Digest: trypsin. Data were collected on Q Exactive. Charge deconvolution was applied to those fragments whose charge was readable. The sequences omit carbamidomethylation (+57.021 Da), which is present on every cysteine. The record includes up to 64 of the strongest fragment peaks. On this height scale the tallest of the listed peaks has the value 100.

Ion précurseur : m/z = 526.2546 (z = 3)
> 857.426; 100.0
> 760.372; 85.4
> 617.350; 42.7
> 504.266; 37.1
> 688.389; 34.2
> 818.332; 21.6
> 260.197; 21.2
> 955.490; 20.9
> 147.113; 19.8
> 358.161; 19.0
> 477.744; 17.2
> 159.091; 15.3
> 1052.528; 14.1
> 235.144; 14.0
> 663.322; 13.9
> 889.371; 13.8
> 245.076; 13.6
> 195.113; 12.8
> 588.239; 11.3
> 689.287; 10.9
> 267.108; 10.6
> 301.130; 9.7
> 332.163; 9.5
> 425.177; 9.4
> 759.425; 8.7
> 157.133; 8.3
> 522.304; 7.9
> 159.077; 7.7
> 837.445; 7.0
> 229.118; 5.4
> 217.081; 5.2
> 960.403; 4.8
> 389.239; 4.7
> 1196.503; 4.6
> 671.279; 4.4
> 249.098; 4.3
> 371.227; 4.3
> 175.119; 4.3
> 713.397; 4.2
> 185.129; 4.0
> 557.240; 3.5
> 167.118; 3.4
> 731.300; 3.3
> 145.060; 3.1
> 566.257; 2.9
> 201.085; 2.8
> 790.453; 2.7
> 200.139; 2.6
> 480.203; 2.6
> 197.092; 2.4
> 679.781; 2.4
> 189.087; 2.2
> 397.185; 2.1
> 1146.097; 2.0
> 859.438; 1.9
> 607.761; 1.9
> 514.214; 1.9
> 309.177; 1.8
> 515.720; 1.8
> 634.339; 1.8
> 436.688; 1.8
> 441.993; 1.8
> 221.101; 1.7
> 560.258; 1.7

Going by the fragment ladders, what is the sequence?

The precursor ion (m/z 526.2546, charge 3+) has a neutral mass of 1575.742 Da.

y ladder (C-terminus first), start = water + proton (19.018):
y1 147.113: +128.095 = K
y2 260.197: +113.084 = L/I
y3 389.239: +129.042 = E
y4 504.266: +115.027 = D
y5 617.350: +113.084 = L/I
y6 688.389: +71.039 = A
y7 759.425: +71.036 = A
Difference between MH+ and the last y ion: 817.32 = residues left unassigned

From a start of one proton (1.007), the b ions read from the N-terminal end:
b2 159.077: +158.070 = a gap consistent with A + S, or G + T
b4 425.177: +266.100 = a gap consistent with E + H
b5 588.239: +163.062 = Y
b6 689.287: +101.048 = T
b7 818.332: +129.045 = E
b8 889.371: +71.039 = A
b9 960.403: +71.032 = A

That gives <gap 158.070><gap 266.100>YTEAALDELK; these steps do not settle the rest. I and L are not distinguished.

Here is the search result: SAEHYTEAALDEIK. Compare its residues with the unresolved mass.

158.070 = SA (calculated 158.069)
266.100 = EH (calculated 266.102)
The whole peptide comes to 1575.742 Da, against 1575.742 measured.

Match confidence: confident, 99%
Explained peaks:
* 147.113 = y1
* 159.077 = b2
* 260.197 = y2
* 309.177 = y5^2
* 358.161 = int. LDE
* 371.227 = y3-H2O
* 389.239 = y3
* 397.185 = a4
* 425.177 = b4
* 504.266 = y4
* 588.239 = b5
* 617.350 = y5
* 671.279 = b6-H2O
* 688.389 = y6
* 689.287 = b6
* 759.425 = y7
* 818.332 = b7
* 889.371 = b8
* 960.403 = b9